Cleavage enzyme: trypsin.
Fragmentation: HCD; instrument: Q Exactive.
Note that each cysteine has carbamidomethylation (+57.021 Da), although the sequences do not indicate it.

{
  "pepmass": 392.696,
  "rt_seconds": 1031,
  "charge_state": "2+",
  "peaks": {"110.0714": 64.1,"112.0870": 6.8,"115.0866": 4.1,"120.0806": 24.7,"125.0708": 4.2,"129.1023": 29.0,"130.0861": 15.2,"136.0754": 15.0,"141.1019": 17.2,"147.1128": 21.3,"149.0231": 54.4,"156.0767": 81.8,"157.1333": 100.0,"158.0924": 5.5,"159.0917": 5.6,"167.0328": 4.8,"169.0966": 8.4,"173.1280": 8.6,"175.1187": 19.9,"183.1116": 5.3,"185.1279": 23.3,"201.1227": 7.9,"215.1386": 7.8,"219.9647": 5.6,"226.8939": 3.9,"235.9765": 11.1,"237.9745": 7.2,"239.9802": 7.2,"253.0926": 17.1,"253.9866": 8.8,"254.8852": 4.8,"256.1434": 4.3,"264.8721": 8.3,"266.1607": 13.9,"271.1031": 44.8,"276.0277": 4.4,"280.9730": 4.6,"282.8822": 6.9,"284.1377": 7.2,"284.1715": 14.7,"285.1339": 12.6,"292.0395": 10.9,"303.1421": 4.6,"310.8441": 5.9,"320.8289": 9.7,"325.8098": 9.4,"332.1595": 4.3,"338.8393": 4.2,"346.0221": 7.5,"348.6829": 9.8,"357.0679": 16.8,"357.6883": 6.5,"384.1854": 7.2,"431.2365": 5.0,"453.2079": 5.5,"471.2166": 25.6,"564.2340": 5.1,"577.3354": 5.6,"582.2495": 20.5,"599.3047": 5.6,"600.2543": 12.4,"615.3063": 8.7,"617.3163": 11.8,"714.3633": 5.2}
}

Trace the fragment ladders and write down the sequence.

The precursor's neutral mass is 783.377 Da, given m/z 392.696 and charge 2+.

y series, reading in from the C-terminus, initial value water plus a proton (19.018):
y1 156.0767: +137.0589 = H
y2 271.1031: +115.0264 = D
y3 384.1854: +113.0823 = L/I
y4 471.2166: +87.0312 = S
y5 600.2543: +129.0377 = E
What is left from the last y ion to MH+: 184.13 = a mass that would fit A + L/I

From these steps alone: <gap 184.13>ESLDH. Read L as L or I.

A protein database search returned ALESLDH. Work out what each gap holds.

Gap 184.13 -> AL (184.121)
The whole peptide comes to 783.376 Da, against 783.377 measured.

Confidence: very strong, 99%
Peaks accounted for:
m/z 110.07: H immonium
m/z 156.08: y1
m/z 157.13: a2
m/z 173.13: int(SL-CO)
m/z 183.11: int(SL-H2O)
m/z 185.13: b2
m/z 201.12: int(SL)
m/z 253.09: y2-H2O
m/z 271.10: y2
m/z 384.19: y3
m/z 453.21: y4-H2O
m/z 471.22: y4
m/z 582.25: y5-H2O
m/z 600.25: y5